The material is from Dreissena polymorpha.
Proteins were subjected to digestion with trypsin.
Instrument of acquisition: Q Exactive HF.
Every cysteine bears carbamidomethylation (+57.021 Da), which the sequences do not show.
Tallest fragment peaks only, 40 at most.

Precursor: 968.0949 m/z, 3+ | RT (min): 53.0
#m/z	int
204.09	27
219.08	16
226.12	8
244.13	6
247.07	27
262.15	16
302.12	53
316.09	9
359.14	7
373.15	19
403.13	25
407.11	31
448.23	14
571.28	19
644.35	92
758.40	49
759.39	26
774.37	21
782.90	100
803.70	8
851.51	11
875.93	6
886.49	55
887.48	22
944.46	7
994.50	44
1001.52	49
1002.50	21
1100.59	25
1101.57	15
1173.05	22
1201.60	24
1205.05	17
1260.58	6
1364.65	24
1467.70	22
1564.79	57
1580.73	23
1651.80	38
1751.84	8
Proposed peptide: MDCSPNM(ox)YHVASEYTVDKNPVWSR (confidence 99%)
Modified residues: oxidation on M7; Monoisotopic mass: 2901.2520 Da; Mass error: +3.7 ppm; Cleavages seen: 13 of 23; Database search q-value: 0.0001; Source protein: Reelin (DPMN_131602, A0A9D4JBC3); Residues: 209-232; Order not fixed by the main ion series: M1-D2, P5-Y8, A11-T15, P20-V21, S23-R24
Fragment annotation:
644.35	y5
886.49	y7
758.40	y6
1001.52	y8
1651.80	y14
407.11	b3
247.07	b2
1100.59	y9
1205.05	y20++
262.15	y2
219.08	a2
448.23	y3
359.14	int(PNM(ox))
944.46	y16++
875.93	y15++
244.13	int(DK)